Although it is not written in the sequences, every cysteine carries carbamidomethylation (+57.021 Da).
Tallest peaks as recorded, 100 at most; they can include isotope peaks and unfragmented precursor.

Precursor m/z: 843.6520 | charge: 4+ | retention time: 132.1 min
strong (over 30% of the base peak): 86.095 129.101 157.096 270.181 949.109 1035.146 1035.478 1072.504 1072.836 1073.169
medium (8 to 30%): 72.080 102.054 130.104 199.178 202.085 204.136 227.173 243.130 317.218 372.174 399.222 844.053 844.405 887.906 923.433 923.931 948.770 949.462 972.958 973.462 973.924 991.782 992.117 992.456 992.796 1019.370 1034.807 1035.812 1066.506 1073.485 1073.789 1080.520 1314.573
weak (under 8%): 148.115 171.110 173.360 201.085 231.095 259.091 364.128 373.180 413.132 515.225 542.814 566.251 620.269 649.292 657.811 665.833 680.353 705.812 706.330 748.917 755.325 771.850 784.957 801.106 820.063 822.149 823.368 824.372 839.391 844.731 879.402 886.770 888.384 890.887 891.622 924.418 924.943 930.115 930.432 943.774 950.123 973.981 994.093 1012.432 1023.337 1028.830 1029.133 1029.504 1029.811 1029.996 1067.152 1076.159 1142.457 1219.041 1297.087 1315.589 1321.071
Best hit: [Carbamyl]-ILEEGEEARDELVAEAEDHIDDAVEYAIGK - fairly confident, 85%; else another sequence or form - doubtful, 15%
Mods: carbamylation on the N-terminus
Elemental formula: C143H223N37O57
Monoisotopic mass: 3370.5689 Da
Precursor mass error: +3.0 ppm
Matched intensity: 72%
Protein match: ATP synthase subunit H (atpH, I3R1C5)
Interpreted peaks: b1+ = 157.096; Imm-L/I = 86.095; a1+ = 129.101; y29+++ iso1 = 1072.836; y28+++ iso2 = 1035.478; y28+++ iso1 = 1035.146; y29+++ = 1072.504; y29+++ iso2 = 1073.169; b2+ = 270.181; y26+++ iso1 = 949.109; y27+++ iso1 = 992.117; y27+++ iso2 = 992.456; y28+++ = 1034.807; b3+ = 399.222; Imm-V = 72.080; y17++ = 923.433; a1+ iso1 = 130.104; y27+++ = 991.782; y2+ = 204.136; y18++ = 972.958; Imm-E = 102.054; y16++ = 887.906; internal LEE = 372.174; y17++ iso1 = 923.931; y28+++ iso3 = 1035.812; y10+ = 1080.520; y3+ = 317.218; y26+++ = 948.770; y27+++ iso3 = 992.796; b11+ = 1314.573; y18++ iso1 = 973.462; internal EE = 259.091; b11-NH3++ = 649.292; internal EA = 201.085; prec-NH3++++ = 839.391; y19++ = 1029.504; y12++ = 665.833; y22+++ = 820.063; internal LEE iso1 = 373.180; y24+++ = 886.770; y6+ = 680.353; y16-NH3++ = 879.402; internal EE-CO = 231.095; b23++ = 1297.087; b12-NH3++ = 705.812

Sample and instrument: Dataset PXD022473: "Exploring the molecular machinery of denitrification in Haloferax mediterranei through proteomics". The sample comes from Haloferax mediterranei ATCC 33500. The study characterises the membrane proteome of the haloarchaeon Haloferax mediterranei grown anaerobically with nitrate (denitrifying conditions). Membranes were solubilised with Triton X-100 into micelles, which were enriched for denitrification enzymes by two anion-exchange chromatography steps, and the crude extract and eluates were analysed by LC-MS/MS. Recorded for this sample: strain: R-4 (ATCC 33500); material: membrane fraction (detergent micelles); genotype: wild type; treatment: anaerobic with 50 mM nitrate (denitrifying); time: 6 days anaerobic incubation; medium: 20% salt water with 0.5% yeast extract; extract: Triton X-100 solubilised membrane proteins; method: reversed-phase peptide LC, positive ESI QTOF, Auto MS/MS. Enzymatic digestion was performed using trypsin. Ions fragmented via CID.